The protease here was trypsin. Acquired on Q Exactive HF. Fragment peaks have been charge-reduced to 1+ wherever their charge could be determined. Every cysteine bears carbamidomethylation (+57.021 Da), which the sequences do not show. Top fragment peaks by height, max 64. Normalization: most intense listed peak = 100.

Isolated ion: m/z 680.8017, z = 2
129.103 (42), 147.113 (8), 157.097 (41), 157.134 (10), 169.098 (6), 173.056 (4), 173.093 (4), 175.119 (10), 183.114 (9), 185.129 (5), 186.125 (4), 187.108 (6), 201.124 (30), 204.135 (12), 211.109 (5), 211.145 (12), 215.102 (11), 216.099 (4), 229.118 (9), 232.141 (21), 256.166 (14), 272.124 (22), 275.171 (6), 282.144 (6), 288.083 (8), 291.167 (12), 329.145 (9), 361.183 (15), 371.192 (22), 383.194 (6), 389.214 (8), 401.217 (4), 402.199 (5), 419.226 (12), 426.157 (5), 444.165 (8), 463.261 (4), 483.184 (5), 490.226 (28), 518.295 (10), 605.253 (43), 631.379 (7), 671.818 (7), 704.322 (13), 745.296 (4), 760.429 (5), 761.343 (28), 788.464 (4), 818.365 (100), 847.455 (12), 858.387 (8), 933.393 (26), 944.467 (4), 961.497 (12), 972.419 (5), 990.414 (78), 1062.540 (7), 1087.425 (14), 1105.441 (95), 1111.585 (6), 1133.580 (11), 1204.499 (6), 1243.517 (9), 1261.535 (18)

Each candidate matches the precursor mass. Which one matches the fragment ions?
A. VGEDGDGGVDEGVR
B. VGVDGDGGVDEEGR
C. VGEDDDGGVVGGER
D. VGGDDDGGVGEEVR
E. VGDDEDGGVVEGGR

(B)
Tally of matched b and y ions: 5 for A, 16 for B, 5 for C, 7 for D and 6 for E.

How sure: 99%
Identified fragments: y1 (175.119); y2 (232.141); y3 (361.183); y4 (490.226); y5 (605.253); y6 (704.322); y7 (761.343); y8 (818.365); y9 (933.393); y10 (990.414); y11 (1105.441); y12 (1204.499); y13 (1261.535); b2 (157.097); b3 (256.166); b4 (371.192); y11-H2O (1087.425); y13-H2O (1243.517); a2 (129.103); int. DG (173.056); int. VD-CO (187.108); int. VD (215.102); int. GVD (272.124); int. DGD (288.083); int. GVDG (329.145)